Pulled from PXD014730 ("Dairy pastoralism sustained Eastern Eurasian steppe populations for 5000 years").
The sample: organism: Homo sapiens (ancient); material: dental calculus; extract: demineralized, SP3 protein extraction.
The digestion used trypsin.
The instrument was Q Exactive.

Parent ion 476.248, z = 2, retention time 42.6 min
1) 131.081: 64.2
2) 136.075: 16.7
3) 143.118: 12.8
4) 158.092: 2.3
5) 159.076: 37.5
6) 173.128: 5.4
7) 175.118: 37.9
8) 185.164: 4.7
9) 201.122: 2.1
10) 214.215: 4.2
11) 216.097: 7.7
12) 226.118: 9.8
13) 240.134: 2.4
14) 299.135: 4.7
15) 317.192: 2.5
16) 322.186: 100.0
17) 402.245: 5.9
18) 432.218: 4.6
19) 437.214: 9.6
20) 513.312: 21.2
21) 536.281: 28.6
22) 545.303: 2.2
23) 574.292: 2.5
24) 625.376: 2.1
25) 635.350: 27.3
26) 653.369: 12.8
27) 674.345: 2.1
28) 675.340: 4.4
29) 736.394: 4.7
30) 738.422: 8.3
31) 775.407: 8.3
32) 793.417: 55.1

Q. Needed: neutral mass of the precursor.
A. The neutral mass is 950.481 Da, from (m/z − 1.00728) × 2.

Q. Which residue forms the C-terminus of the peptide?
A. Arginine, symbol R.

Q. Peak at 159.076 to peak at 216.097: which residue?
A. Observed 57.021, residue mass 57.021, matched to glycine (G).

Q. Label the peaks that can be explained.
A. 175.118 y1, 322.186 y2, 437.214 y3, 536.281 y4, 635.350 y5, 736.394 y6, 793.417 y7, 159.076 b2, 216.097 b3, 158.092 y1-NH3, 775.407 y7-H2O, 299.135 b4-H2O, 131.081 a2, 173.128 int. TV-CO, 201.122 int. TV

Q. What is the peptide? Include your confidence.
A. SAGTVVDFR
Certainty: 0.99
Next best: none

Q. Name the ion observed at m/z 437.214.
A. mz=437.214; ion=y3; description=the last 3 residues (DFR), charge 1+

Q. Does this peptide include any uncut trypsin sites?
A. It has none.